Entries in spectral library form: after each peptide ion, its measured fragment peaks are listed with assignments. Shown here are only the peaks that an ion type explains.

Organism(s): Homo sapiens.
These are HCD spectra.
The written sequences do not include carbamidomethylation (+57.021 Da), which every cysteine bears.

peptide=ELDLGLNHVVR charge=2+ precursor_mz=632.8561
1) m/z 201.1234 I 98 = int(LD-CO)
2) m/z 215.1389 I 377 = a2
3) m/z 225.1230 I 162 = b2-H2O
4) m/z 229.1179 I 52 = int(LD)
5) m/z 243.1331 I 55 = b2
6) m/z 274.1878 I 97 = y2
7) m/z 286.1384 I 42 = int(DLG)
8) m/z 312.6812 I 28 = y5++
9) m/z 340.1502 I 295 = b3-H2O
10) m/z 358.1607 I 169 = b3
11) m/z 369.2254 I 46 = y6++
12) m/z 373.2560 I 102 = y3
13) m/z 397.7357 I 145 = y7++
14) m/z 445.7680 I 41 = y8-NH3++
15) m/z 453.2340 I 33 = b4-H2O
16) m/z 454.2779 I 204 = y8++
17) m/z 503.2758 I 24 = y9-NH3++
18) m/z 510.2528 I 69 = b5-H2O
19) m/z 510.3148 I 161 = y4
20) m/z 511.7903 I 146 = y9++
21) m/z 528.2711 I 36 = b5
22) m/z 568.3331 I 48 = y10++
23) m/z 607.3326 I 41 = y5-NH3
24) m/z 623.8492 I 274 = precursor-H2O++
25) m/z 624.3549 I 487 = y5
26) m/z 737.4408 I 180 = y6
27) m/z 777.4348 I 80 = y7-NH3
28) m/z 794.4620 I 999 = y7
29) m/z 864.4527 I 56 = a8
30) m/z 874.4440 I 35 = b8-H2O
31) m/z 890.5156 I 26 = y8-NH3
32) m/z 892.4577 I 27 = b8
33) m/z 907.5473 I 294 = y8
34) m/z 991.5152 I 35 = b9
35) m/z 1005.5413 I 57 = y9-NH3
36) m/z 1022.5725 I 553 = y9
Probability: 99%